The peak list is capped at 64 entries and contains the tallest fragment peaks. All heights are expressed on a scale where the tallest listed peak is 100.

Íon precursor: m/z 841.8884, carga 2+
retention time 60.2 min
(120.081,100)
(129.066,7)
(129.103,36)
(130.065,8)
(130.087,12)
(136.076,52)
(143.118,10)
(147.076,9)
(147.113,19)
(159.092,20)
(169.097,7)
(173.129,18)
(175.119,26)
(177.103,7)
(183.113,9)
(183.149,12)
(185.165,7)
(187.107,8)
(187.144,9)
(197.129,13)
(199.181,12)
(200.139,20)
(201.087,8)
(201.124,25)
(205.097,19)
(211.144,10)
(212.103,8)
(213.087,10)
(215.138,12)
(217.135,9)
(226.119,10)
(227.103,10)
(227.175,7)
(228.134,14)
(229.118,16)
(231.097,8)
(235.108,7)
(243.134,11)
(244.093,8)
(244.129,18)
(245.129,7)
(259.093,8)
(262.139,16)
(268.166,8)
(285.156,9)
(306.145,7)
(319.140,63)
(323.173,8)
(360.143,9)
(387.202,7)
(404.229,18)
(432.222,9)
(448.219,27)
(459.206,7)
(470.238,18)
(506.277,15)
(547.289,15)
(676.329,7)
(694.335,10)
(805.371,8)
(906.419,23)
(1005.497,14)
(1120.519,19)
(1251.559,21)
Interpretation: FGNLMDVTEEVWDK
Reliability: 99%
Molecular formula: C75H111N17O25S | Intensity explained: 63% | Bond coverage: 12 of 13 | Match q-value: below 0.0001 | Species: Mus musculus
Fragment ions:
120.081 immonium F
129.103 y1-H2O
130.087 y1-NH3
147.113 y1
159.092 immonium W
173.129 int VT-CO
177.103 a2
183.113 int VT-H2O
200.139 int NL-CO
201.124 int VT
205.097 b2
213.087 int TE-H2O
228.134 int NL
229.118 int EV
231.097 int TE
244.129 y2-H2O
259.093 int EE
262.139 y2
285.156 int GNL
319.140 b3
360.143 int TEE
404.229 a4
432.222 b4
448.219 y3
459.206 int VTEE
547.289 y4
676.329 y5
805.371 y6
906.419 y7
1005.497 y8
1120.519 y9
1251.559 y10

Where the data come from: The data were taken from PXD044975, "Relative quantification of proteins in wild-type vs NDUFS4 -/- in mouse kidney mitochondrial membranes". The sample analysed here came from Mus musculus. The sample: material: kidney mitochondrial membranes; genotype: Ndufs4 knockout (-/-); health: Leigh syndrome model; time: age 4-5 weeks. Digestion: trypsin. Instrument used: Q Exactive HF. Fragmentation used: HCD.